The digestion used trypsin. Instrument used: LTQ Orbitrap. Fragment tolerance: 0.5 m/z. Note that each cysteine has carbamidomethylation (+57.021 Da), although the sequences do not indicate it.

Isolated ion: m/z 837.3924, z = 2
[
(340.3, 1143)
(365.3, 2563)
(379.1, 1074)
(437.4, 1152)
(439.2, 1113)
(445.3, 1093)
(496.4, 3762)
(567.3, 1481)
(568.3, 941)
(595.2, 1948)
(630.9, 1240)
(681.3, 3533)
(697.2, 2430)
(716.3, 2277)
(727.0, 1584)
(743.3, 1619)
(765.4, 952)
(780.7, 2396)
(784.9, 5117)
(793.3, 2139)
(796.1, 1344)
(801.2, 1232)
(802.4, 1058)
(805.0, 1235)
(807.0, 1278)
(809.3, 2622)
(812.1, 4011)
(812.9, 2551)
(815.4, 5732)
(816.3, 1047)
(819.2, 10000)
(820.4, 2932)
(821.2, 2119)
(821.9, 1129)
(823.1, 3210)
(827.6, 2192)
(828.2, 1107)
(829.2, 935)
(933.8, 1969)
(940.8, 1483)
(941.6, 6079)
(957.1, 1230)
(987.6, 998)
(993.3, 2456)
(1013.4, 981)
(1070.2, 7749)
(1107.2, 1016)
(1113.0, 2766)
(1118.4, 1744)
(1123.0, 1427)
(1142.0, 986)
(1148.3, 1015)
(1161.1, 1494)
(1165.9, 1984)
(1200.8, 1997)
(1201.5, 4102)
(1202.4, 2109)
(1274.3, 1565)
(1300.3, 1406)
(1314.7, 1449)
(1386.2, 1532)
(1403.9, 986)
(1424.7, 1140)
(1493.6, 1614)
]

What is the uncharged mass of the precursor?
The calculation (m/z − 1.00728) × 2 returns 1672.770 Da.

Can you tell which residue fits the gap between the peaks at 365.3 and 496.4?
The spacing of 131.1 matches methionine (M), whose residue mass is 131.0.

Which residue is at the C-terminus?
R, that is, arginine.

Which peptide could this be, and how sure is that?
1. STGGGLMEEMNAMLAR(+6) - 0.99

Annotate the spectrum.
  365.3 y3
  445.3 a6
  496.4 y4
  567.3 y5
  681.3 y6
  743.3 y14²⁺
  784.9 y15-H2O²⁺
  812.1 y7
  812.9 y7 M+1
  828.2 prec-H2O²⁺
  941.6 y8
  993.3 b10
  1070.2 y9
  1201.5 y10
  1202.4 y10 M+1
  1314.7 y11
  1493.6 b15